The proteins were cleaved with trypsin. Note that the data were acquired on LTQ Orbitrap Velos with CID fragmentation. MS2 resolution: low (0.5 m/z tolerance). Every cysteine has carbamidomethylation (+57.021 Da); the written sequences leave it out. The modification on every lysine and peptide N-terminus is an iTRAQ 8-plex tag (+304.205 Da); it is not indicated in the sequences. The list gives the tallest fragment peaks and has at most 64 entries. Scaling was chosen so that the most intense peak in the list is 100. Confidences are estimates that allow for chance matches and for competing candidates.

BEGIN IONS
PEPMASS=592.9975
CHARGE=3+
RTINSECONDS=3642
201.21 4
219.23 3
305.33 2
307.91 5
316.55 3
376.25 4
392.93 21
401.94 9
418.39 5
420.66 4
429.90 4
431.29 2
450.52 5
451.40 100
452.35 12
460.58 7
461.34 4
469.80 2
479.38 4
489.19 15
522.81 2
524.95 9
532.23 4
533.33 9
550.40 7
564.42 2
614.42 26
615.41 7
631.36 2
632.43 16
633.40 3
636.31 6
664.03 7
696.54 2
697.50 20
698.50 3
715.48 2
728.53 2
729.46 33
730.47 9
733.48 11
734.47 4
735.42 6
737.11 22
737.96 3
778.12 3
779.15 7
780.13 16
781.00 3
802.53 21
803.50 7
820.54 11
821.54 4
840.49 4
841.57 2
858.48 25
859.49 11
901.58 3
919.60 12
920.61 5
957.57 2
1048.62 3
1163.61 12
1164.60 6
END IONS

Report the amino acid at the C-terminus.
K, that is, lysine.

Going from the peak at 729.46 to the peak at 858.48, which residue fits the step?
That is a gap of 129.02, so it matches glutamate (E) (residue mass 129.04).

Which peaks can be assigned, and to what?
m/z 451.40: y1
m/z 614.42: y2
m/z 729.46: y3
m/z 858.48: y4
m/z 429.90: y4^2
m/z 957.57: y5
m/z 479.38: y5^2
m/z 522.81: y6^2
m/z 418.39: b1
m/z 533.33: b2
m/z 632.43: b3
m/z 733.48: b4
m/z 820.54: b5
m/z 919.60: b6
m/z 1048.62: b7
m/z 524.95: b7^2
m/z 1163.61: b8
m/z 664.03: b9^2
m/z 840.49: y4-H2O
m/z 715.48: b4-H2O
m/z 802.53: b5-H2O
m/z 401.94: b5-H2O^2
m/z 901.58: b6-H2O
m/z 452.35: y1 isotope
m/z 615.41: y2 isotope
m/z 633.40: b3 isotope
m/z 730.47: y3 isotope
m/z 734.47: b4 isotope
m/z 803.50: b5-H2O isotope
m/z 821.54: b5 isotope
m/z 841.57: y4-H2O isotope
m/z 859.49: y4 isotope
m/z 920.61: b6 isotope
m/z 1164.60: b8 isotope

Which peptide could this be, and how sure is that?
- LDVTSVEDYK [0.99]

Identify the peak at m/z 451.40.
m/z 451.40, ion y1, the last residue (K), charge 1+.